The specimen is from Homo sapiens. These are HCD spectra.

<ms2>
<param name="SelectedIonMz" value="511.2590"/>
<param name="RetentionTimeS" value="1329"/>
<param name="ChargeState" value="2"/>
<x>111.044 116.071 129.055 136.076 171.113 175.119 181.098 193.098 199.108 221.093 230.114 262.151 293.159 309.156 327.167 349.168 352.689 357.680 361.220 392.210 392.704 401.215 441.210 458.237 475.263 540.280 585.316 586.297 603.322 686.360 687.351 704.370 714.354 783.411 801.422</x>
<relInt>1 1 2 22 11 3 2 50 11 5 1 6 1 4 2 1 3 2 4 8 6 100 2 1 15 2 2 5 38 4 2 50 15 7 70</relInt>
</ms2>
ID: GYPTQNVSR
Certainty: confident, 99%
Close rivals: n/a
Elemental formula: C43H68N14O15
Calculated mass: 1020.4989 Da
Precursor neutral mass: 1020.503 Da
Residues whose order the peaks leave open: G1-Y2
Interpreted peaks:
175.119	y1
262.151	y2
361.220	y3
475.263	y4
603.322	y5
704.370	y6
352.689	y6++
801.422	y7
401.215	y7++
221.093	b2
458.237	y4-NH3
585.316	y5-H2O
586.297	y5-NH3
293.159	y5-H2O++
686.360	y6-H2O
783.411	y7-H2O
392.210	y7-H2O++
392.704	y7-NH3++
193.098	a2
171.113	internal PT-CO
181.098	internal PT-H2O
199.108	internal PT
230.114	internal TQ
309.156	internal PTQ-H2O
327.167	internal PTQ
441.210	internal PTQN
540.280	internal PTQNV
136.076	immonium Y